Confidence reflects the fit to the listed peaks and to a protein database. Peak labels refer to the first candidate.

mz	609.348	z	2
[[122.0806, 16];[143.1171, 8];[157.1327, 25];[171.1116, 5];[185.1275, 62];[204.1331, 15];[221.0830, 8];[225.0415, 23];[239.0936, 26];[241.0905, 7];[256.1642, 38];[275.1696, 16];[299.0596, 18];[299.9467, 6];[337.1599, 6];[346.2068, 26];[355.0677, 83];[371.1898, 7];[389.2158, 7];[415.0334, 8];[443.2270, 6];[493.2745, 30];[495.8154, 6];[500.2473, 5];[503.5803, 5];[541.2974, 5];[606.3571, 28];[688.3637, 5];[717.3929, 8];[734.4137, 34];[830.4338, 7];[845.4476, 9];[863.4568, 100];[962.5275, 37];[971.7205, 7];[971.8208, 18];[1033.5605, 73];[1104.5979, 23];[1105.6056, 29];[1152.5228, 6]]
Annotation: 204.1331 (y2+ +GK), 275.1696 (y3+ +A), 346.2068 (y4+ +A), 493.2745 (y5+ +F), 606.3571 (y6+ +L), 734.4137 (y7+ +Q), 863.4568 (y8+ +E), 962.5275 (y9+ +V), 1033.5605 (y10+ +A), 1104.5979 (y11+ +A), 185.1275 (b2+ +IA), 256.1642 (b3+ +A), 717.3929 (y7-NH3+), 845.4476 (y8-H2O+), 157.1327 (a2+), 143.1171 (internal AV-CO), 171.1116 (internal AV), 371.1898 (internal EQL), 389.2158 (internal QLF), 1105.6056 (y11+ 13C)
Sequence: IAAVEQLFAAGK
Assignment confidence: 99%
Mods: none | Molecular formula: C56H92N14O16 | Calculated mass: 1216.6816 Da | Cleavages seen: 10 of 11 | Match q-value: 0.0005 | Protein: Clathrin heavy chain (SS50377_14164, V6LQ88) | Protein positions: 458-469 | Observed mass: 1216.681 Da | Residues whose order the peaks leave open: G11-K12

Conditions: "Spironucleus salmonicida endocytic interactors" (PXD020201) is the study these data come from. Sampled organism(s): Spironucleus salmonicida. Sample conditions: extract: native anti-HA co-immunoprecipitation eluate. Peptides were produced with trypsin as the protease. MS/MS acquired on Orbitrap Fusion Lumos.